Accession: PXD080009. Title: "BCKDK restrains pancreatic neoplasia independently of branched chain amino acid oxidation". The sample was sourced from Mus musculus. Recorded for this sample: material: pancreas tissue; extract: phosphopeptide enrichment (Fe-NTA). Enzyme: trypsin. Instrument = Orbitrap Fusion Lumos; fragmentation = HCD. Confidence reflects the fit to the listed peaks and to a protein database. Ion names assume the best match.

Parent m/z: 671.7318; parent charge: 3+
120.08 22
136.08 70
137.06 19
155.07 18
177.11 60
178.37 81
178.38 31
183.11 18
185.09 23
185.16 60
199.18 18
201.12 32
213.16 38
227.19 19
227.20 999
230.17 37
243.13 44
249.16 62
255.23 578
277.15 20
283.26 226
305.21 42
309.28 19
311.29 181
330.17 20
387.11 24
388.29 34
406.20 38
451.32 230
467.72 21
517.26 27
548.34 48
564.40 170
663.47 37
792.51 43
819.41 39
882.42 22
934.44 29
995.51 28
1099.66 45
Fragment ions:
  120.08 F immonium
  136.08 Y immonium
  249.16 a2+
  277.15 b2+
  305.21 whole tag
  330.17 int(ISE)
  406.20 b3+
  451.32 y1+
  564.40 y2+
  663.47 y3+
  792.51 y4+
  882.42 b7+
  995.51 b8+
What it could be:
1. YLEFISEIIIEVLK(tmtpro) [confident]
Mods: a TMTpro tag on K14
Calculated mass: 2012.1770 Da
Precursor mass error: -1.7 ppm
Protein match: Myoglobin (Mb, P04247)
Order taken from the database: Y1-L2, F4-E7